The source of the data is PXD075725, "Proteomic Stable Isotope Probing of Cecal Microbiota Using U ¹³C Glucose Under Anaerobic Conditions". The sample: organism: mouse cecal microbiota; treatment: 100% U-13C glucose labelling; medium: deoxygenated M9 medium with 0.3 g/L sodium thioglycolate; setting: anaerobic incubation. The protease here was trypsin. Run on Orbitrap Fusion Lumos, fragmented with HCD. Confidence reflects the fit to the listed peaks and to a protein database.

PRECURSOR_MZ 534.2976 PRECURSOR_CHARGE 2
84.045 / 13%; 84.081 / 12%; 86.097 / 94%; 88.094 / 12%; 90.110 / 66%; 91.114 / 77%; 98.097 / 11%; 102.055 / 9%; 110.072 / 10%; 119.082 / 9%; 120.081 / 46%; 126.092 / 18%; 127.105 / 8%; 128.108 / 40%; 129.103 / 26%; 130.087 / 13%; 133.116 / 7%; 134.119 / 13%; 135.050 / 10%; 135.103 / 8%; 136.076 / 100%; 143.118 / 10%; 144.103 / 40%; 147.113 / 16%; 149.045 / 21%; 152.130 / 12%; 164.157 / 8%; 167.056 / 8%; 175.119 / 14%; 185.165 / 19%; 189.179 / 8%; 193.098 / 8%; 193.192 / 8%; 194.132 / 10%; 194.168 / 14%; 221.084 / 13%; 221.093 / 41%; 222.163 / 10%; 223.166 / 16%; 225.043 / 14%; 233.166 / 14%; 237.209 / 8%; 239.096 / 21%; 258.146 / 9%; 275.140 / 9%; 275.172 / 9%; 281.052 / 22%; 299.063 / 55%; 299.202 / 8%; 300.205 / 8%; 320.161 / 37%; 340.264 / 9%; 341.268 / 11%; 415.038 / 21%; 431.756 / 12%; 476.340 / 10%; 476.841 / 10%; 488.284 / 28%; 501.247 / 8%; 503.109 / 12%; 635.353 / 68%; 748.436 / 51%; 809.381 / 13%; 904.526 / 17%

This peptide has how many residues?
The peptide has 10 residues.

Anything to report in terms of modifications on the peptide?
Nope.

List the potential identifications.
* YGVIFGGVQK (confidence 0.99)

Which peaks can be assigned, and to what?
136.076 → imm(Y)
86.097 → imm(L/I)
635.353 → y6
748.436 → y7
120.081 → imm(F)
221.093 → b2
320.161 → b3
488.284 → y5
129.103 → y1-H2O
904.526 → y9
147.113 → y1
84.045 → imm(Q-NH3)
130.087 → y1-NH3
84.081 → imm(K-NH3)
275.172 → y2
258.146 → y2-NH3
193.098 → a2

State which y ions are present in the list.
y1, y2, y5, y6, y7 and y9.

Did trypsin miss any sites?
Count: 0.

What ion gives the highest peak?
You are looking at imm(Y) at m/z 136.076, which corresponds to the immonium ion of tyrosine.